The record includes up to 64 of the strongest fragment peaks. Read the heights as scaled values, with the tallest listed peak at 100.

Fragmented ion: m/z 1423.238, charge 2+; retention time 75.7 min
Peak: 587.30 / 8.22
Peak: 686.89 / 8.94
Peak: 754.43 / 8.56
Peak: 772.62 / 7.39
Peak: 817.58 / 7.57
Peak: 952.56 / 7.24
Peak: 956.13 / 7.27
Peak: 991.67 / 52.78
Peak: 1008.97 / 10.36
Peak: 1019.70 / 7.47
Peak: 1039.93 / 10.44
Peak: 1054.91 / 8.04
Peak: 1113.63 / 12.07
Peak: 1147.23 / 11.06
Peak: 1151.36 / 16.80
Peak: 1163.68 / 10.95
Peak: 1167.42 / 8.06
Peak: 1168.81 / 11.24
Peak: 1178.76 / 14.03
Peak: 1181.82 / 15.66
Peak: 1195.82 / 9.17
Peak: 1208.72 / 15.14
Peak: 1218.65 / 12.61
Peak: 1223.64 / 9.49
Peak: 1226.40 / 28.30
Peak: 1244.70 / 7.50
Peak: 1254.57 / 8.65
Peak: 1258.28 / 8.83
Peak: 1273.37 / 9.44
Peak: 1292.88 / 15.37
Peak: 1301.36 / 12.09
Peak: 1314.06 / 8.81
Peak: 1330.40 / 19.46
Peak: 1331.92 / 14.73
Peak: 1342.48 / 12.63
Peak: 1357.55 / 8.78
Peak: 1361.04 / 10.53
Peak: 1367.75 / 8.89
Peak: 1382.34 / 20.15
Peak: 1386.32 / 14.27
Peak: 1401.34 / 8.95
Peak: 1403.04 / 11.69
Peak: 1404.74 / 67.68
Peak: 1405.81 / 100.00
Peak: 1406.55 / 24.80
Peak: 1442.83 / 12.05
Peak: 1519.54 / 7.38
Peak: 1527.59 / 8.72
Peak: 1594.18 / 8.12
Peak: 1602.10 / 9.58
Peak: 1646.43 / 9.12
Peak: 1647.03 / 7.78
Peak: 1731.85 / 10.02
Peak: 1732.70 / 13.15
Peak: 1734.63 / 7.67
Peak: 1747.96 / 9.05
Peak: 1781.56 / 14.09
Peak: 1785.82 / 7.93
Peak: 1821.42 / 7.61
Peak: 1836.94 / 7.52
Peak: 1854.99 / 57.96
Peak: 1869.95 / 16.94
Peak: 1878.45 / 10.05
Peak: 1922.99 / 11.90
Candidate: ILGTVDELQETGEELNIPYVVGETVK (0.60)
Precursor neutral mass: 2844.461 Da
What each peak is: 991.67 -> y9; 1218.65 -> y11; 1331.92 -> y12; 1647.03 -> y15; 1747.96 -> y16; 1854.99 -> b17; 1442.83 -> y13-H2O; 952.56 -> b9-NH3; 1367.75 -> b13-H2O; 1836.94 -> b17-H2O; 1181.82 -> b11-H2O or y21^2+

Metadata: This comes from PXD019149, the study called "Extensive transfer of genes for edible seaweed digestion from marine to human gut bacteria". Derived from Bacteroides thetaiotaomicron. Bacteroides thetaiotaomicron strain 3731 was grown on seaweed-derived carrageenan or galactose as the sole carbon source, in triplicate. Soluble, secreted and membrane proteomes were enriched and analysed by LC-MS/MS to find proteins used in seaweed polysaccharide degradation. Recorded for this sample: strain: 3731. Digestion protease: trypsin. MS instrument: LTQ Orbitrap Classic | fragmentation: CID. Fragments were measured at unit resolution, so match them within 0.5 m/z.